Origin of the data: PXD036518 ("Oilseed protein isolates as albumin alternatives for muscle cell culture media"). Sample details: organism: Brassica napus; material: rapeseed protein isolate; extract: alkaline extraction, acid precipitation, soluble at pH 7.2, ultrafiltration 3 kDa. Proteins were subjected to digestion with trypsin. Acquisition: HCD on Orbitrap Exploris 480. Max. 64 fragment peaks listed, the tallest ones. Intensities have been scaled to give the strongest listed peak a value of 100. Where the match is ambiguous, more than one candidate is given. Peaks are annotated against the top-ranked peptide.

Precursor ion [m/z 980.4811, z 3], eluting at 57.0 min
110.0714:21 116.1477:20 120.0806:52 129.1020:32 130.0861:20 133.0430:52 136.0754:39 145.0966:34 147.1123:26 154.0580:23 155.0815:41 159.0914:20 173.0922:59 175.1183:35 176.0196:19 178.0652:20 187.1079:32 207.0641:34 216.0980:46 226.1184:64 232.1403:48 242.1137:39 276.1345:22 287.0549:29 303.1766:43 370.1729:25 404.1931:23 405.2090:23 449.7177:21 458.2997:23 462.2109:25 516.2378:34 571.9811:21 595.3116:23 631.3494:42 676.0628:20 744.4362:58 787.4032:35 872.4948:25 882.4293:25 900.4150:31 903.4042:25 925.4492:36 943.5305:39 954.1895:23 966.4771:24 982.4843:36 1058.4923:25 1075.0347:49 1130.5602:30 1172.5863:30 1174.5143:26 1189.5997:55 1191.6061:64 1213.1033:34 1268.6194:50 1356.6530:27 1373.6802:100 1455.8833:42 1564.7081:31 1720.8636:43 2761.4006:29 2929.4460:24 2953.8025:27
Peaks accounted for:
m/z 175.1183: y1
m/z 232.1403: y2
m/z 303.1766: y3
m/z 631.3494: y6
m/z 744.4362: y7
m/z 872.4948: y8
m/z 943.5305: y9
m/z 1172.5863: y11
m/z 1373.6802: y13
m/z 787.4032: y14²⁺
m/z 1720.8636: y15
m/z 925.4492: y16²⁺
m/z 1075.0347: y18²⁺
m/z 173.0922: b2
m/z 516.2378: b5
m/z 1268.6194: y12-H2O
m/z 1356.6530: y13-NH3
m/z 1130.5602: y19-NH3²⁺
m/z 155.0815: b2-H2O
m/z 242.1137: b3-H2O
m/z 370.1729: b4-H2O
m/z 145.0966: a2
m/z 216.0980: internal-SQ
m/z 276.1345: internal-QF
m/z 404.1931: internal-QQF
m/z 462.2109: internal-FQW
m/z 120.0806: Imm-F
m/z 159.0914: Imm-W
Best match: ATSQQFQWIEFK[Lactyl]SNDNAQINTLAGR (confidence 55%); else none of these (confidence 45%)
Measured neutral mass: 2938.421 Da